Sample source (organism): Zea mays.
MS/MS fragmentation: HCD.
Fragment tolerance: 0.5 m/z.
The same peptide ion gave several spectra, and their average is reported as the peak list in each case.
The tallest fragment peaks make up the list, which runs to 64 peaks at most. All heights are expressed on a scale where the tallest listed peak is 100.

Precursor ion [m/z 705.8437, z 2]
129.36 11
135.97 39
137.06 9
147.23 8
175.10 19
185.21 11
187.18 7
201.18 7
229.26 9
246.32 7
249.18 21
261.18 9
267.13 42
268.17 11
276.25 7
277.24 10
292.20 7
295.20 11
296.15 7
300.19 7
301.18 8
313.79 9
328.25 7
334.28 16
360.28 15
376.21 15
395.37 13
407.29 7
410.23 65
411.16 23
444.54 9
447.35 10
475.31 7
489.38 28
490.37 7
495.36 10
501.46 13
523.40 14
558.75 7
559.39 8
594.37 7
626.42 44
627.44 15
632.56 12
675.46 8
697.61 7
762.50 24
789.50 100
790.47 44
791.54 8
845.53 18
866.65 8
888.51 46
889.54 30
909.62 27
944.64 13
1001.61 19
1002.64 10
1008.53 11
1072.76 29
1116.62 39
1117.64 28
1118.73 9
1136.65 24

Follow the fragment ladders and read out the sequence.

The precursor ion at m/z 705.8437 carries charge 2+, so its neutral mass is 1409.673 Da.

We read the y series from the C-terminus, starting from water plus a proton (19.018):
y1 175.10: +156.08 = R
y2 246.32: +71.22 = A
y3 360.28: +113.96 = N
y4 489.38: +129.10 = E
y5 626.42: +137.04 = H
y6 789.50: +163.08 = Y
y7 888.51: +99.01 = V
y8 1001.61: +113.10 = L/I
y9 1116.62: +115.01 = D
Mass difference, last y ion to MH+: 294.06 = perhaps F + F, or F + M(+15.99), or M + Y, or M(+15.99) + M(+15.99) (order unknown)

The b-ion series, read from the N-terminus, with a start of 1.007 (one proton):
b2 295.20: +294.19 = perhaps F + F, or F + M(+15.99), or M + Y, or M(+15.99) + M(+15.99) (order unknown)
b3 410.23: +115.03 = D
b4 523.40: +113.17 = L/I

Sequence with mass gaps: [294.19]DLVYHENAR. L stands for leucine or isoleucine, which have the same mass.

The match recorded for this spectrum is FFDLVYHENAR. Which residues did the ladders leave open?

294.19 Da is FF, whose residues add up to 294.137.
Whole peptide: calculated 1409.673 Da, measured 1409.673.

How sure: high, 99%
Annotated peaks: 175.10 [y1] | 246.32 [y2] | 360.28 [y3] | 489.38 [y4] | 626.42 [y5] | 313.79 [y5++] | 789.50 [y6] | 395.37 [y6++] | 888.51 [y7] | 1001.61 [y8] | 501.46 [y8++] | 1116.62 [y9] | 558.75 [y9++] | 632.56 [y10++] | 295.20 [b2] | 410.23 [b3] | 523.40 [b4] | 229.26 [y2-NH3] | 277.24 [b2-H2O] | 267.13 [a2] | 495.36 [a4] | 594.37 [a5] | 135.97 [imm. Y] | 411.16 [b3 13C] | 490.37 [y4 13C] | 627.44 [y5 13C] | 790.47 [y6 13C] | 889.54 [y7 13C] | 1002.64 [y8 13C] | 1117.64 [y9 13C]